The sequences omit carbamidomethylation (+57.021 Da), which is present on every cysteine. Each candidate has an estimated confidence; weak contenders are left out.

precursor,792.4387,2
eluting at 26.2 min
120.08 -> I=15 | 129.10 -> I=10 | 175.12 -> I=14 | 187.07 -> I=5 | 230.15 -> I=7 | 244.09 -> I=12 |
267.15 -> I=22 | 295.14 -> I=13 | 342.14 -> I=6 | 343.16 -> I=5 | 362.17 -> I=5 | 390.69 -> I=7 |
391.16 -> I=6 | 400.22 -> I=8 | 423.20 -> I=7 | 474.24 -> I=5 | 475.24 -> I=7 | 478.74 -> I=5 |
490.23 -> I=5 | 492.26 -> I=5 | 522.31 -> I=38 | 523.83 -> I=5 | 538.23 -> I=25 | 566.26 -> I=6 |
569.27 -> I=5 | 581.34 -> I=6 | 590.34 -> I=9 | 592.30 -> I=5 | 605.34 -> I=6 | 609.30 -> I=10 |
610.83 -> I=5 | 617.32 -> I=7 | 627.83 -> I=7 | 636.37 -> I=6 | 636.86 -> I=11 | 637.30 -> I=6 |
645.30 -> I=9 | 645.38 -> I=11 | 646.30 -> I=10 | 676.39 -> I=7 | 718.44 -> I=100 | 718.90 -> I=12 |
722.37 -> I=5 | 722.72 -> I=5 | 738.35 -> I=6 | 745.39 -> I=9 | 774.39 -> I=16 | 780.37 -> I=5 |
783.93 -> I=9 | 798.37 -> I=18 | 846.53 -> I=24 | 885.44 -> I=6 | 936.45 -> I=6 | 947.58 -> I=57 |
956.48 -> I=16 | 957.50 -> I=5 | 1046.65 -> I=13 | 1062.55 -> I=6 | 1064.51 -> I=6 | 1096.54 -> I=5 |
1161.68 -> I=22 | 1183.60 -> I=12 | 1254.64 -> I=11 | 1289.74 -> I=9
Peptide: FFQDVTKPVPHLR
Estimated probability: 99%
Formula: C75H114N20O18
Source protein: Cyclin-dependent kinase 2 (CDK2, P24941)
Species: Homo sapiens
Measured neutral mass: 1582.863 Da
Fragment annotation: 120.08 imm F; 175.12 y1; 230.15 internal TK; 244.09 internal QD; 267.15 a2; 295.14 b2; 343.16 internal QDV; 391.16 internal FQD; 423.20 b3; 490.23 internal FQDV; 522.31 y4; 523.83 y9²⁺; 538.23 b4; 581.34 y10²⁺; 609.30 a5; 636.37 y11-H2O²⁺; 636.86 y11-NH3²⁺; 637.30 b5; 645.38 y11²⁺; 718.44 y6; 718.90 y12²⁺; 738.35 b6; 783.93 prec-NH3²⁺; 846.53 y7; 947.58 y8; 1046.65 y9; 1062.55 b9; 1161.68 y10; 1289.74 y11

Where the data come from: The sample analysed here came from Homo sapiens. Conditions of this sample: run type: fraction series; strain: Hep3B; material: cells; health: hepatocellular carcinoma; method: Q Exactive, data-dependent LC-MS/MS; fraction: fraction 16. Ion dissociation was performed by HCD.